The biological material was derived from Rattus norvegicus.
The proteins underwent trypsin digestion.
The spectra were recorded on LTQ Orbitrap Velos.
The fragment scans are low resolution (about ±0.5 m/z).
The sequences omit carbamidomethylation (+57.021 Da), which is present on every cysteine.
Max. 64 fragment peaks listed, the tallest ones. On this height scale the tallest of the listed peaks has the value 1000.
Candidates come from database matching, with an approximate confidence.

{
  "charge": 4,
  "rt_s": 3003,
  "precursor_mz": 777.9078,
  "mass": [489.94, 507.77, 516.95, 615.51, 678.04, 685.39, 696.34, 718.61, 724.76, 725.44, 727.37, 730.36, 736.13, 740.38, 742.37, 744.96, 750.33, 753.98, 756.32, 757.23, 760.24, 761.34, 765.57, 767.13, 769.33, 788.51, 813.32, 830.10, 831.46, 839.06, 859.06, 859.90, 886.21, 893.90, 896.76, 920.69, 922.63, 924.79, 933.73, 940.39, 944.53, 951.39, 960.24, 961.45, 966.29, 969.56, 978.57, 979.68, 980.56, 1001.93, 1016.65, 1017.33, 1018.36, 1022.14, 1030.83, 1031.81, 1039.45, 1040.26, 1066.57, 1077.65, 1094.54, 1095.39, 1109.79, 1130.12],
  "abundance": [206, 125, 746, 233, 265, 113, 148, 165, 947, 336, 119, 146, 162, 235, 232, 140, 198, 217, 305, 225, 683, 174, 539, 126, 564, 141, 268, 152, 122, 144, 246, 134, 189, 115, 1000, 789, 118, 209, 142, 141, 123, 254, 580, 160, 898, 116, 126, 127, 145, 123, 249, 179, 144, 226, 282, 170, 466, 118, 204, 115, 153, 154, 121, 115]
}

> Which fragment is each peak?
516.95 = y9++, 960.24 = y17++, 1016.65 = y18++ +I, 896.76 = y25+++, 978.57 = b10, 1077.65 = b11 +V, 1039.45 = b20++, 924.79 = y16++ or b18++, 1094.54 = y20++ or b21-H2O++

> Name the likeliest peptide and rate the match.
- VNHALSEGLGVIACIGEKLDEREAGITEK - fairly confident, 95%

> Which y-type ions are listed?
y9, y17, y18 and y25.